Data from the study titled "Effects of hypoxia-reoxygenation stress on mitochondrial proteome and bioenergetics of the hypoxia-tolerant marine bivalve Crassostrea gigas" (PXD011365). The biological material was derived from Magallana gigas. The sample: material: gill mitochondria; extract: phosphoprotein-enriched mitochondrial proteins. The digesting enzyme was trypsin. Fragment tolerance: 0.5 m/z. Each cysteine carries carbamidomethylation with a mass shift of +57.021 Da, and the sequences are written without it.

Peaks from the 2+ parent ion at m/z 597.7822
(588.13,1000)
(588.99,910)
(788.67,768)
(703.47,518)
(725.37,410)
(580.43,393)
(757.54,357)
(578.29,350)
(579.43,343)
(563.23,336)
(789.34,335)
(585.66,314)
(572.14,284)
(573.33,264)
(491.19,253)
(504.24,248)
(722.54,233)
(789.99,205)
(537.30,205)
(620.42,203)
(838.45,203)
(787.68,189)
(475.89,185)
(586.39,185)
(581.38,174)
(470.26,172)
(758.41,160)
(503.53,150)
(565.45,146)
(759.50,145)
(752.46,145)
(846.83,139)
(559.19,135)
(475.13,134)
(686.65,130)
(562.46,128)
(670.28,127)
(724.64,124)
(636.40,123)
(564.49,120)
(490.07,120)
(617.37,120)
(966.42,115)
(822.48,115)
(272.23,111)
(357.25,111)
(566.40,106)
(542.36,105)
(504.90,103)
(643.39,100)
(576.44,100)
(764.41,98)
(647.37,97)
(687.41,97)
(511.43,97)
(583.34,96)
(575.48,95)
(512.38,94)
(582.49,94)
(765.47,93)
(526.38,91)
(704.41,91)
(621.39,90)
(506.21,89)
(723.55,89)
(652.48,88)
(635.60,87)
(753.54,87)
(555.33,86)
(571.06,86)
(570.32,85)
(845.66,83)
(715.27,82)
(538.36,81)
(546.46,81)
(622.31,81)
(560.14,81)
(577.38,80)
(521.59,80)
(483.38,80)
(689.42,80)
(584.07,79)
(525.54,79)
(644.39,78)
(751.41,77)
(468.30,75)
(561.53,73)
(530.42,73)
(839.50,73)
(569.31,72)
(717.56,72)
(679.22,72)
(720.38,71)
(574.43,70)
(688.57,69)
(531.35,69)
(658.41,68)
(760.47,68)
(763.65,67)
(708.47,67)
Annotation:
491.19: y4
578.29: y5
725.37: y6
838.45: y7
966.42: y8
357.25: b3
470.26: b4
617.37: b5
708.47: y6-NH3
839.50: y7 isotope
Suggested sequence: NNQLFSPCSK
Estimated probability: 98%
Modifications: only the fixed ones | Error: -0.1 ppm | Share of listed intensity explained: 12% | Backbone bonds with an ion: 5 of 9 | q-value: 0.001 | Observed mass: 1193.550 Da | Residues the ladder does not order: P7-K10